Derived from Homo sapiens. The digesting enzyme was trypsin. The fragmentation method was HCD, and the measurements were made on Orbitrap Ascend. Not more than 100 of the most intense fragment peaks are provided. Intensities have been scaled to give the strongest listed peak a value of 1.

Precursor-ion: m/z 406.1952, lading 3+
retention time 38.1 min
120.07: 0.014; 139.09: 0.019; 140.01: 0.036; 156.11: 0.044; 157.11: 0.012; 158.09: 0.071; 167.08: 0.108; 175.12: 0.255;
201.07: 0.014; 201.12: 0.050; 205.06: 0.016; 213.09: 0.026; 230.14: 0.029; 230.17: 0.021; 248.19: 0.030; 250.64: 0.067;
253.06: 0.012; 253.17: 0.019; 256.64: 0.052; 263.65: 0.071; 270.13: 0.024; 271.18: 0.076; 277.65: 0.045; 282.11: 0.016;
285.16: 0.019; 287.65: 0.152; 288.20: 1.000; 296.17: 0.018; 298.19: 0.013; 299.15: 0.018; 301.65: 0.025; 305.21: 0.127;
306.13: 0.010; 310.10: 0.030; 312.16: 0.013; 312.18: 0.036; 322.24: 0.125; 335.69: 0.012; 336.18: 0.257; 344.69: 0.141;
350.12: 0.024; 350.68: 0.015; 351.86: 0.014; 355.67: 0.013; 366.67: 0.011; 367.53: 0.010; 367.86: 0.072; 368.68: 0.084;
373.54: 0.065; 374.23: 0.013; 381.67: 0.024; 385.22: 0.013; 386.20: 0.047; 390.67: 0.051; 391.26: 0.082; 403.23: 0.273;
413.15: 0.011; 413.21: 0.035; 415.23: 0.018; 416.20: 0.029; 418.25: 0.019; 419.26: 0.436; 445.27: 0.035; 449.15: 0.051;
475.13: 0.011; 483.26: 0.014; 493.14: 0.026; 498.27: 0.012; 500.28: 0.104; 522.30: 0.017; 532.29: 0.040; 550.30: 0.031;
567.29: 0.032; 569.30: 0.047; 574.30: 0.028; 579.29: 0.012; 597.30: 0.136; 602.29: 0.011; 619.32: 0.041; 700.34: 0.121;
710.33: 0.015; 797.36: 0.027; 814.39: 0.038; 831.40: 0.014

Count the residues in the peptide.
It has 7 residues.

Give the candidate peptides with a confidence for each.
[TMTpro]-NMS[Phospho]PDLR
Posterior probability: 99%

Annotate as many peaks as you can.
[(157.11, "y1-H2O"), (158.09, "y1-NH3"), (175.12, "y1"), (213.09, "int. PD"), (250.64, "y4 2+"), (271.18, "y2-NH3"), (285.16, "y5-H3PO4 2+"), (288.20, "y2"), (305.21, "intact tag"), (350.68, "y6-H3PO4 2+"), (373.54, "precursor-H3PO4 3+"), (385.22, "y3-H2O"), (386.20, "y3-NH3"), (391.26, "a1"), (403.23, "y3"), (419.26, "b1"), (483.26, "y4-NH3"), (500.28, "y4"), (522.30, "a2"), (532.29, "b2-H2O"), (550.30, "b2"), (569.30, "y5-H3PO4"), (619.32, "b3-H3PO4"), (700.34, "y6-H3PO4"), (831.40, "b5-H3PO4")]

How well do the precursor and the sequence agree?
Calc. m/z 406.1954, error -0.5 ppm.

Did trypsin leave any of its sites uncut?
No site was missed.